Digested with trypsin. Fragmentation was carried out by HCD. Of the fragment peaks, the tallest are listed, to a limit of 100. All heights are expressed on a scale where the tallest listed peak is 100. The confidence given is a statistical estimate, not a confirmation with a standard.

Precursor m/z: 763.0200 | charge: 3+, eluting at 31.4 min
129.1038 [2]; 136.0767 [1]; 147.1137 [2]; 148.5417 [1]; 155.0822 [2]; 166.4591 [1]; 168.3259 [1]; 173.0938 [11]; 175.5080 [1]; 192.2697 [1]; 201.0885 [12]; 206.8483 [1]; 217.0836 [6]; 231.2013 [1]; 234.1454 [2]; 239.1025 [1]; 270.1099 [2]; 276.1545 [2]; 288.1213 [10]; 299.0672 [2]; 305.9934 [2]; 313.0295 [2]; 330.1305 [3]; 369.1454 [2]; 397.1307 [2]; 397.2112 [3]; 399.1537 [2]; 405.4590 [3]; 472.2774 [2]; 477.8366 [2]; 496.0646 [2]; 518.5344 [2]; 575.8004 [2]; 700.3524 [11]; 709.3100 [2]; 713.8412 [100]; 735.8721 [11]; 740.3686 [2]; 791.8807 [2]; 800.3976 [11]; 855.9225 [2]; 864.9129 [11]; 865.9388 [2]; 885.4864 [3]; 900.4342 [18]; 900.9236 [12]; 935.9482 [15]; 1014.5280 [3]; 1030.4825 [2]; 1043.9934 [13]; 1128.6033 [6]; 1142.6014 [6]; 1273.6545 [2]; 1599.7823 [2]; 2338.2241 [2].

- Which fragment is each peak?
  129.1038 -> y1-H2O, 147.1137 -> y1, 173.0938 -> a2, 201.0885 -> b2, 217.0836 -> int. ES, 270.1099 -> b3-H2O, 276.1545 -> y2, 288.1213 -> b3, 330.1305 -> int. AEE, 399.1537 -> b4-H2O, 472.2774 -> y4, 700.3524 -> y14++, 735.8721 -> y15++, 791.8807 -> y16-NH3++, 800.3976 -> y16++, 855.9225 -> y17-H2O++, 864.9129 -> y17++, 885.4864 -> y8, 900.4342 -> y18++, 935.9482 -> y19++, 1014.5280 -> y9, 1043.9934 -> y21++, 1142.6014 -> y11, 1599.7823 -> y16

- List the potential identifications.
  AESEAAEEAGAEGAEGEARPVEK
How sure: 0.99

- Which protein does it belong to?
  Sal-like protein 3 (SALL3, Q9BXA9), residues 107 to 129.